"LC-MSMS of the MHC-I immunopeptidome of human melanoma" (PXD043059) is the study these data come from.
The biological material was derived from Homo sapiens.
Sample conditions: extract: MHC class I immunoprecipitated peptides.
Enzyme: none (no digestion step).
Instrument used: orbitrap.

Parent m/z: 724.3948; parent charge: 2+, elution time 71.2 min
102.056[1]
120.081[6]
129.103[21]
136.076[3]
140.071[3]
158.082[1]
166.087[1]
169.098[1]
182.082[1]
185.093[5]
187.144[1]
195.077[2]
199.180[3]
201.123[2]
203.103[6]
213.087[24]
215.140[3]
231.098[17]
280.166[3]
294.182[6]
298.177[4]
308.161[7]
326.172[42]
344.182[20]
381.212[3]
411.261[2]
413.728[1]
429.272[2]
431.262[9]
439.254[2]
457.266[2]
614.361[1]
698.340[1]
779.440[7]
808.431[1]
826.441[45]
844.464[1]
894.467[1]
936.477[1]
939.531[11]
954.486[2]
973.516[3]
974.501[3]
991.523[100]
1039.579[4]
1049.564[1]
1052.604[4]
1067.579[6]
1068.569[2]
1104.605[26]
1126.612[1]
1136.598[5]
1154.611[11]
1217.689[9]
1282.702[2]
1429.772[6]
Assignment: ETILPDRELSKF - 99%
Modifications: none | Chemical formula: C65H106N16O21 | Precursor error: +2.2 ppm | Cleavages seen: 9 of 11 | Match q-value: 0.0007 | Protein: Ral GTPase-activating protein subunit beta (RALGAPB, Q86X10) | Position in protein: 590-601 | Precursor neutral mass: 1446.775 Da | Order taken from the database: E1-T2, R7-E8
Fragment annotation: a1 = 102.06, immonium F = 120.08, y1 = 166.09, internal-TI-CO = 187.14, internal-LS = 201.12, a2 = 203.10, b2-H2O = 213.09, internal-TI = 215.14, b2 = 231.10, y2 = 294.18, b3-H2O = 326.17, b3 = 344.18, y3 = 381.21, a4 = 429.27, b4-H2O = 439.25, b4 = 457.27, y6 = 779.44, b7-NH3 = 808.43, y7 = 894.47, b8-H2O = 936.48, b8 = 954.49, y8-H2O = 973.52, y8-NH3 = 974.50, y8 = 991.52, a9 = 1039.58, b9-H2O = 1049.56, b9 = 1067.58, y9 = 1104.61, a10 = 1126.61, b10-H2O = 1136.60, b10 = 1154.61, y10 = 1217.69, b11 = 1282.70